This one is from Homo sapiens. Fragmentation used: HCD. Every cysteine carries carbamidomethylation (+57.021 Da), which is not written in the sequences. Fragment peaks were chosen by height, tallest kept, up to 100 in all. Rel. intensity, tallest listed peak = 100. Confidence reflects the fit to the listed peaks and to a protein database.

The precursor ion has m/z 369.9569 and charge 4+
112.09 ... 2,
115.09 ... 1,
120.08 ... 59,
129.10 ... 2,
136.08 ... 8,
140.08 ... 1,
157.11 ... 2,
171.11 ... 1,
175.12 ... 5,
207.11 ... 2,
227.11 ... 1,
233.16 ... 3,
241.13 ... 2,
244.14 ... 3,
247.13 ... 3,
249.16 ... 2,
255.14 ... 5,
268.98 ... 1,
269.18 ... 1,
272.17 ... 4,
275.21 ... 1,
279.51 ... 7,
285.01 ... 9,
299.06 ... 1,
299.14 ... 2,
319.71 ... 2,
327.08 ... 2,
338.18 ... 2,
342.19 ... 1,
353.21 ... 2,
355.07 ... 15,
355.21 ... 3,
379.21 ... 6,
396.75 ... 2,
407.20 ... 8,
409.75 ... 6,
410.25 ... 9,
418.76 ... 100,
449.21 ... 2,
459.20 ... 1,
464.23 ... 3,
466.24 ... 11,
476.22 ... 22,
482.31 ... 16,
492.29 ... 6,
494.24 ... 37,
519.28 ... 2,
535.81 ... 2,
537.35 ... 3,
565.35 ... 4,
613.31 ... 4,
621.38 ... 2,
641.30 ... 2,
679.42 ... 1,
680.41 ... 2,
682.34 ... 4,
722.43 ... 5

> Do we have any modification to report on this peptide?
No, there is none to report.

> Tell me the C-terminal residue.
R, arginine.

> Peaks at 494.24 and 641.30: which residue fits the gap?
The peaks are 147.06 apart, matching phenylalanine (F) with residue mass 147.07.

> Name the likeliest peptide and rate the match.
1. RSYSFPTRPIPR 99%

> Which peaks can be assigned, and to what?
Imm-R-NH3 112.09
Imm-F 120.08
Imm-Y 136.08
y1-H2O+ 157.11
y1+ 175.12
b2-NH3+ 227.11
b2+ 244.14
y2-NH3+ 255.14
y2+ 272.17
y7+++ 279.51
y5++ 319.71
internal PTR 355.21
a3+ 379.21
b3+ 407.20
y7-H2O++ 409.75
y7-NH3++ 410.25
y7++ 418.76
a4+ 466.24
b4-H2O+ 476.22
y4+ 482.31
y8++ 492.29
b4+ 494.24
y9++ 535.81
internal PTRPI 565.35
a5+ 613.31
y5-NH3+ 621.38
b5+ 641.30
y6-NH3+ 722.43

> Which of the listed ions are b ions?
b2, b3, b4 and b5.